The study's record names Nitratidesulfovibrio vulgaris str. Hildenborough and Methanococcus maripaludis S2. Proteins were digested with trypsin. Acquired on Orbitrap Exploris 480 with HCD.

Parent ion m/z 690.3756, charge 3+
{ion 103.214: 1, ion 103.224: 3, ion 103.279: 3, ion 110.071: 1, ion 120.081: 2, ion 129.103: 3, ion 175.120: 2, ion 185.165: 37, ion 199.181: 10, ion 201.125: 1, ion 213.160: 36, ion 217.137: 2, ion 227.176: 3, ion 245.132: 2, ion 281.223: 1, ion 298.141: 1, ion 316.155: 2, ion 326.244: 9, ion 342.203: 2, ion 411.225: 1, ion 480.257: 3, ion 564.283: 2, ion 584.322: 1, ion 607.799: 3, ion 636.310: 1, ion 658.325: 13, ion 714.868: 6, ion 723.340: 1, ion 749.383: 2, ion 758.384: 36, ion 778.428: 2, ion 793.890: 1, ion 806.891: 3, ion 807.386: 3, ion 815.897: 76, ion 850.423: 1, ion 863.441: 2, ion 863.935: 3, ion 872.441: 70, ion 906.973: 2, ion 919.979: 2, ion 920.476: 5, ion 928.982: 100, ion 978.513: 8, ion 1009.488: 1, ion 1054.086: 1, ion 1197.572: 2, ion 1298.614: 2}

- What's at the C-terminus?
  R, that is, arginine.

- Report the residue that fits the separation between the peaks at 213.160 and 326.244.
  For a gap of 113.084, the match is leucine or isoleucine (L/I), with residue mass 113.084.

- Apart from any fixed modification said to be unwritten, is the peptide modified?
  None.

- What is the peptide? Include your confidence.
  LVIIDSLTSTFRNEFTGR
ID confidence: 0.99

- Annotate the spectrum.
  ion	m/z
immonium F	120.081
y1	175.120
a2	185.165
internal II-CO	199.181
internal SL	201.125
b2	213.160
internal II	227.176
b3	326.244
internal IID	342.203
y4	480.257
y9²⁺	564.283
y10²⁺	607.799
y11²⁺	658.325
y12²⁺	714.868
y6	723.340
y13-H2O²⁺	749.383
y13²⁺	758.384
y14-H2O²⁺	806.891
y14-NH3²⁺	807.386
y14²⁺	815.897
y15-H2O²⁺	863.441
y15-NH3²⁺	863.935
y15²⁺	872.441
y16-H2O²⁺	919.979
y16-NH3²⁺	920.476
y16²⁺	928.982
y17²⁺	978.513
y8-NH3	1009.488
y10-NH3	1197.572
y11-NH3	1298.614